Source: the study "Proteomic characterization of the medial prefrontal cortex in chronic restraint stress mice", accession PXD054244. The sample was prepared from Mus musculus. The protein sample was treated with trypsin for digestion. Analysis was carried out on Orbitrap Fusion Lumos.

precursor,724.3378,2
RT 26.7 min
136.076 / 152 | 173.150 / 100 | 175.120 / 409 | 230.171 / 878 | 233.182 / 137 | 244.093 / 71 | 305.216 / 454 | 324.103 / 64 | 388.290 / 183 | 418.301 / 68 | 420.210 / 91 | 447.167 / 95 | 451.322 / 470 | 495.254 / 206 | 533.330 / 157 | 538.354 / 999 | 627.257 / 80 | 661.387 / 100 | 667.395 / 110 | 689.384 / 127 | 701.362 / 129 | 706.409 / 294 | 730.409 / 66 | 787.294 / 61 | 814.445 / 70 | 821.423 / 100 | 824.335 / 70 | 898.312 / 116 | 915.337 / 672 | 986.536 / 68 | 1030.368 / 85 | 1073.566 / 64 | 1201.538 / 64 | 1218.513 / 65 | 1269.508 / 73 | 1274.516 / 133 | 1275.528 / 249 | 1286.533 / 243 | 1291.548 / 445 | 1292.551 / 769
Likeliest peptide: (+304.21)-LDQC(+57.02)YC(+57.02)ER
Match confidence: almost certain, 99%
Molecular formula: C53[13C]7H95N15[15N]2O20S2 | Error: +3.7 ppm | Organism: Mus musculus | Observed mass: 1446.661 Da | Order not fixed by the main ion series: Y5-E7
Peak identities:
immonium Y	136.076
y1	175.120
whole tag	305.216
b1	418.301
y3-NH3	447.167
b2	533.330
y4	627.257
b3	661.387
y5	787.294
b4	821.423
y6-NH3	898.312
y6	915.337
y7	1030.368